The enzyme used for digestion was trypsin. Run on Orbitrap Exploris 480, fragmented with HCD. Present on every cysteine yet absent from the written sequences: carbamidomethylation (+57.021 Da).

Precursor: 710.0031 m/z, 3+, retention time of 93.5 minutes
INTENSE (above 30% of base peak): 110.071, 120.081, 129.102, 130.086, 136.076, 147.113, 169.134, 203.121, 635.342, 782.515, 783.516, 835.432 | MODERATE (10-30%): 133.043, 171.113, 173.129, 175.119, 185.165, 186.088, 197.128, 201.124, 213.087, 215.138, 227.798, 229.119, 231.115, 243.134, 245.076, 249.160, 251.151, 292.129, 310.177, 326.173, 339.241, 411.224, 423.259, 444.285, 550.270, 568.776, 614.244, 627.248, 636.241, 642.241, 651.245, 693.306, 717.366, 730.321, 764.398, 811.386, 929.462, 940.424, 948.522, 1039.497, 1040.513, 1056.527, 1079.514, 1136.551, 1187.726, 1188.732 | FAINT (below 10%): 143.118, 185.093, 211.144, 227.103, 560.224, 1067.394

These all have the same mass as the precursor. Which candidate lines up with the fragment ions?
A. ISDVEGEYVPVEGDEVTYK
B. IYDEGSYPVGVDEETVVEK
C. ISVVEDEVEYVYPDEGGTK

A, namely ISDVEGEYVPVEGDEVTYK. In terms of matched b and y ions, the counts are 10 for A, 1 for B and 2 for C.

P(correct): 99%
Explained peaks: 129.102 [y1-H2O+] | 130.086 [y1-NH3+] | 136.076 [imm(Y)] | 147.113 [y1+] | 173.129 [a2+] | 201.124 [b2+] | 310.177 [y2+] | 326.173 [internal PVE] | 411.224 [y3+] | 568.776 [y10++] | 730.321 [b7+] | 811.386 [y7+] | 940.424 [y8+] | 1039.497 [y9+] | 1136.551 [y10+]